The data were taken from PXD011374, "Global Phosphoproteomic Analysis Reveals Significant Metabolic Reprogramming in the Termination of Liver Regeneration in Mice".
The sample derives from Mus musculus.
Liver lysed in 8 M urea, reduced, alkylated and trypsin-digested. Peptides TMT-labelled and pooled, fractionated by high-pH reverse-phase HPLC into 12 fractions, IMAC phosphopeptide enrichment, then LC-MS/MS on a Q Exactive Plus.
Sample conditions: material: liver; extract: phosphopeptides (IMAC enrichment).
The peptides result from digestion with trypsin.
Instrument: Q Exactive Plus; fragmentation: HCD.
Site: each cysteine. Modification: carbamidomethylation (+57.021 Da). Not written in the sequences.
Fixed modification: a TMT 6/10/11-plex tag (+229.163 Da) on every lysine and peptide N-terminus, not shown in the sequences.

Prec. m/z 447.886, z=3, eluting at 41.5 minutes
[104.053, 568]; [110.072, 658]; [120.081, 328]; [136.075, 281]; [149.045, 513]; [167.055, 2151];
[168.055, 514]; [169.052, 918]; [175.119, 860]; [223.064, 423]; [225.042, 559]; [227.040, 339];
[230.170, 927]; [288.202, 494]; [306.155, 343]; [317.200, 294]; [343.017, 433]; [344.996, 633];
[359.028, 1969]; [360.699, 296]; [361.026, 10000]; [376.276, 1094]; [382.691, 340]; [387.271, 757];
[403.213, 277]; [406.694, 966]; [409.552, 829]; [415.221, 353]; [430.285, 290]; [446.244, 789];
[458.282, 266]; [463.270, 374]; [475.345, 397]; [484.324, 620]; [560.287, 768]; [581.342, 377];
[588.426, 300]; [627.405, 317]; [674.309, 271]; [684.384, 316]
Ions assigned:
175.119,y1 +R
288.202,y2 +L
387.271,y3 +V
484.324,y4 +P
317.200,b1 +S
446.244,b2 +E
560.287,b3 +N
684.384,y6-H3PO4
104.053,imm. M
230.170,intact tag
Assignment: SENMS(+79.97)PVLR (firm, 99%)
PTMs: phosphorylation on S5
Molecular formula: C50[13C]4H94N14[15N]O20PS
Intensity explained: 19%
Cleavages seen: 7 of 8
Species: Mus musculus